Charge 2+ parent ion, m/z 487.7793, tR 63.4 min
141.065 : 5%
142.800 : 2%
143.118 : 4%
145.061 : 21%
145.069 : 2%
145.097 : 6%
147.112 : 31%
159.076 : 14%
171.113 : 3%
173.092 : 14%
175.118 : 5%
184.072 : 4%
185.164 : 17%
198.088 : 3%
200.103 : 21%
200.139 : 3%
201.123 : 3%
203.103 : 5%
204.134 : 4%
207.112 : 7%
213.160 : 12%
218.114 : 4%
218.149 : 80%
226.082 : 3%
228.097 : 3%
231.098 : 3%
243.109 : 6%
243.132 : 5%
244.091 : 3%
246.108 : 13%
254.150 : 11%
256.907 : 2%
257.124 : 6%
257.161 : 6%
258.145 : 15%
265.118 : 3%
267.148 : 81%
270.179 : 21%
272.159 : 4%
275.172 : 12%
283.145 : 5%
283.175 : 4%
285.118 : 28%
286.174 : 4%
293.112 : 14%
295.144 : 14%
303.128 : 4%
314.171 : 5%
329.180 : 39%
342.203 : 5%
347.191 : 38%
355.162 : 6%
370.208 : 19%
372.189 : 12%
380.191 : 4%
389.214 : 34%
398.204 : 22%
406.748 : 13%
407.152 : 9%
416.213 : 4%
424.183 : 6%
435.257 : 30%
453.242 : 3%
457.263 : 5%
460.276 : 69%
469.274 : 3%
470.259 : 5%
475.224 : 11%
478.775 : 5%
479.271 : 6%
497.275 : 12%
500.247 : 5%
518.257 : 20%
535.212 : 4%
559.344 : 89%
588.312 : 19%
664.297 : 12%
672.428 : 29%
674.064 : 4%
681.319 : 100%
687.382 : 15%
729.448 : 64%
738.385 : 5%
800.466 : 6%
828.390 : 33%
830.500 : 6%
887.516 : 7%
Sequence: SGTGLVIEAK, low; or SGTGIVIEAK, low
Annotation for the first candidate:
  147.112 y1
  218.149 y2
  347.191 y3
  460.276 y4
  559.344 y5
  672.428 y6
  729.448 y7
  830.500 y8
  887.516 y9
  145.061 b2
  246.108 b3
  303.128 b4
  416.213 b5
  200.139 y2-H2O
  201.123 y2-NH3
  329.180 y3-H2O
  406.748 y8-H2O^2+
  435.257 y9-H2O^2+
  228.097 b3-H2O
  285.118 b4-H2O
  398.204 b5-H2O
  497.275 b6-H2O
  218.114 a3
  478.775 parent-H2O^2+
  141.065 internal GT-H2O
  143.118 internal GL-CO
  159.076 internal GT
  171.113 internal GL
  185.164 internal LV-CO
  213.160 internal LV
  243.132 internal IE
  254.150 internal TGL-H2O
  270.179 internal GLV
  272.159 internal TGL
  314.171 internal IEA
  342.203 internal VIE

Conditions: The sample: organism: Bdellovibrio bacteriovorus; material: cells; extract: whole cell extract; method: Q Exactive, HCD, 120 min gradient. Digestion: trypsin. Fragmentation: HCD.